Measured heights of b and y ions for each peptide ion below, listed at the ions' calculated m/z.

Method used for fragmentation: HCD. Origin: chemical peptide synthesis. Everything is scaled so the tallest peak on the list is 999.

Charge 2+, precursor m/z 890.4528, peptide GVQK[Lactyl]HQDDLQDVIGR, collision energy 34
{157.097, 242}[b2] {175.119, 337}[y1] {232.140, 452}[y2] {285.156, 453}[b3] {345.224, 207}[y3]
{444.293, 657}[y4] {485.272, 274}[b4] {559.320, 192}[y5] {622.331, 249}[b5] {648.321, 538}[y11(2+)]
{668.810, 78}[b11(2+)] {687.378, 165}[y6] {748.379, 170}[y12(2+)] {750.389, 158}[b6] {800.462, 489}[y7]
{803.397, 162}[b14(2+)] {865.416, 58}[b7] {915.489, 539}[y8] {980.443, 121}[b8] {1030.516, 670}[y9]
{1093.527, 58}[b9] {1158.575, 905}[y10] {1295.634, 999}[y11] {1336.613, 112}[b11] {1435.681, 65}[b12]
{1495.750, 220}[y12] {1548.765, 57}[b13]

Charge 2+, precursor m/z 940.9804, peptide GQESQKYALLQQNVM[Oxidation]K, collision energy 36
{147.113, 170}[y1] {186.087, 999}[b2] {294.148, 769}[y2] {315.130, 480}[b3] {393.217, 290}[y3]
{402.162, 240}[b4] {507.260, 300}[y4] {530.221, 170}[b5] {559.796, 40}[b10(2+)] {635.318, 160}[y5]
{658.315, 70}[b6] {763.377, 170}[y6] {821.379, 390}[b7] {876.461, 270}[y7] {892.416, 370}[b8]
{989.545, 140}[y8] {1005.500, 410}[b9] {1060.582, 180}[y9] {1118.584, 320}[b10] {1223.645, 200}[y10]
{1246.643, 80}[b11]

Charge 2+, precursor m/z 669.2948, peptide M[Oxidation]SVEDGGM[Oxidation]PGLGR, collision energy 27
{175.119, 30}[y1] {232.140, 250}[y2] {235.075, 529}[b2] {334.143, 569}[b3] {345.224, 30}[y3]
{402.246, 30}[y4] {463.186, 150}[b4] {499.299, 939}[y5] {502.727, 40}[y10(2+)] {552.261, 70}[y11(2+)]
{578.213, 120}[b5] {646.334, 60}[y6] {692.256, 40}[b7] {703.356, 130}[y7] {760.377, 440}[y8]
{839.291, 170}[b8] {875.404, 579}[y9] {993.365, 10}[b10] {1004.447, 999}[y10] {1103.515, 310}[y11]
{1106.449, 60}[b11] {1190.547, 110}[y12]

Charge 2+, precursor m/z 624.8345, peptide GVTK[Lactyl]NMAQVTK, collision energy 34
{147.113, 715}[y1] {157.097, 327}[b2] {248.160, 339}[y2] {258.145, 407}[b3] {347.229, 252}[y3]
{458.261, 92}[b4] {475.287, 190}[y4] {496.266, 100}[y8(2+)] {546.325, 441}[y5] {677.365, 378}[y6]
{774.381, 113}[b7] {791.408, 999}[y7] {991.524, 269}[y8] {1092.572, 480}[y9]

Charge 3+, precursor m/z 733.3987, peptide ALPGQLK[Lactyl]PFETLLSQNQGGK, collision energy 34
{147.113, 50}[y1] {185.128, 105}[b2] {204.134, 46}[y2] {261.156, 139}[y3] {282.181, 9}[b3]
{316.162, 5}[y6(2+)] {339.203, 5}[b4] {359.678, 13}[y7(2+)] {389.214, 105}[y4] {416.220, 27}[y8(2+)]
{439.261, 14}[b8(2+)] {467.261, 41}[b5] {503.257, 259}[y5] {580.345, 44}[b6] {631.316, 165}[y6]
{684.382, 6}[b12(2+)] {709.867, 23}[y13(2+)] {718.348, 999}[y7] {780.461, 312}[b7] {809.925, 11}[y14(2+)]
{831.432, 734}[y8] {877.514, 6}[b8] {944.516, 155}[y9] {1007.534, 12}[y18(2+)] {1024.583, 28}[b9]
{1026.542, 15}[b19(2+)] {1045.564, 171}[y10] {1153.625, 34}[b10] {1174.606, 69}[y11] {1254.673, 71}[b11]
{1321.675, 23}[y12] {1367.757, 20}[b12] {1418.727, 105}[y13] {1618.844, 7}[y14]

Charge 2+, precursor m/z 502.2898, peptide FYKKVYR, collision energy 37
{175.119, 709}[y1] {311.139, 20}[b2] {338.182, 110}[y2] {347.224, 130}[y5(2+)] {428.756, 140}[y6(2+)]
{437.251, 350}[y3] {565.346, 999}[y4] {693.441, 869}[y5] {829.461, 20}[b6] {856.504, 200}[y6]

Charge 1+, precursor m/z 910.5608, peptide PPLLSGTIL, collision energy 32
{195.113, 130}[b2] {245.186, 40}[y2] {308.197, 829}[b3] {421.281, 999}[b4] {508.313, 480}[b5]
{565.334, 200}[b6] {603.371, 70}[y6] {666.382, 719}[b7] {779.466, 559}[b8] {813.508, 250}[y8]

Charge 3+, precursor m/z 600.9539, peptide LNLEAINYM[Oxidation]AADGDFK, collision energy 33
{147.113, 218}[y1] {228.134, 860}[b2] {294.181, 727}[y2] {341.218, 152}[b3] {409.208, 59}[y3]
{435.687, 21}[y8(2+)] {466.230, 349}[y4] {470.261, 92}[b4] {517.218, 53}[y9(2+)] {541.298, 255}[b5]
{581.257, 342}[y5] {652.294, 470}[y6] {654.382, 88}[b6] {723.331, 999}[y7] {768.425, 113}[b7]
{870.366, 282}[y8] {931.488, 81}[b8] {1033.430, 132}[y9] {1147.472, 122}[y10] {1260.557, 17}[y11]
{1331.594, 12}[y12]

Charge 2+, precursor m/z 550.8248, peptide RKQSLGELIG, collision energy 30
{189.123, 160}[y2] {302.207, 20}[y3] {335.703, 10}[b6(2+)] {400.225, 200}[b7(2+)] {413.262, 50}[b3]
{456.767, 999}[b8(2+)] {500.294, 30}[b4] {513.309, 250}[b9(2+)] {613.378, 60}[b5] {670.399, 30}[b6]
{799.442, 210}[b7] {912.526, 410}[b8]